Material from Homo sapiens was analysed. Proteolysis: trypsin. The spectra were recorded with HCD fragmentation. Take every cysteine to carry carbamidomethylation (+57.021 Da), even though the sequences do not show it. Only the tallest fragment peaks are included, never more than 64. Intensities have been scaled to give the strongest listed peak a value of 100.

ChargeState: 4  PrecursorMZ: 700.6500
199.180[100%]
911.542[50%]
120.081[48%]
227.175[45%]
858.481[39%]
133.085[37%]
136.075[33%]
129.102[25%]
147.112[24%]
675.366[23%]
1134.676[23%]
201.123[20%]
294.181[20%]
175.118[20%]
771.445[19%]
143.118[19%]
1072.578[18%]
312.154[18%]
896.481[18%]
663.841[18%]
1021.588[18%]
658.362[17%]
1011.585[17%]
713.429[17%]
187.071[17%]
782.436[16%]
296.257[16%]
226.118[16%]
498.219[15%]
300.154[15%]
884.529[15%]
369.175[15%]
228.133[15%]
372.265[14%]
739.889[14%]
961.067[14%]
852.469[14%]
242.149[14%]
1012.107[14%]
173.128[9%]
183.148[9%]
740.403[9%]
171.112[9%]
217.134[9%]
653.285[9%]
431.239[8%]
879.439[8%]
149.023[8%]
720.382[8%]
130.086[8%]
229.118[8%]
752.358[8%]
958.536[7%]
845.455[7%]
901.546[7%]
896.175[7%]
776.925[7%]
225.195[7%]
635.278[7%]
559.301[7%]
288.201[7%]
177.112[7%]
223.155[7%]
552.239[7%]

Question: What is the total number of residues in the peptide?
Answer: Number of residues: 24.

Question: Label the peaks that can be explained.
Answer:
- imm. F, 120.081
- y1-H2O+, 129.102
- y1-NH3+, 130.086
- y1+, 147.112
- internal TV-CO, 173.128
- internal EG, 187.071
- a2+, 199.180
- internal TV, 201.123
- internal PQ, 226.118
- b2+, 227.175
- internal VQ, 228.133
- internal VE, 229.118
- internal QL, 242.149
- y2+, 294.181
- y3+, 431.239
- y4+, 559.301
- y5+, 658.362
- y6+, 771.445
- b14++, 776.925
- y20+++, 782.436
- y22+++, 858.481
- y7+, 884.529
- y23+++, 896.175
- y15++, 911.542
- b17++, 958.536
- y16++, 961.067
- y8+, 1021.588
- y9+, 1134.676

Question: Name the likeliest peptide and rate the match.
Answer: IIVEEGHTVPQLVHILHLIVQHFK
Conf.: fairly high

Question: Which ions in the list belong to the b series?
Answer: b2, b14 and b17.

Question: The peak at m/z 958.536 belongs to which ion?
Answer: m/z 958.536 is due to b17++, that is, the first 17 residues (IIVEEGHTVPQLVHILH), charge 2+.

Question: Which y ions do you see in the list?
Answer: y1, y2, y3, y4, y5, y6, y7, y8, y9, y15, y16, y20, y22 and y23.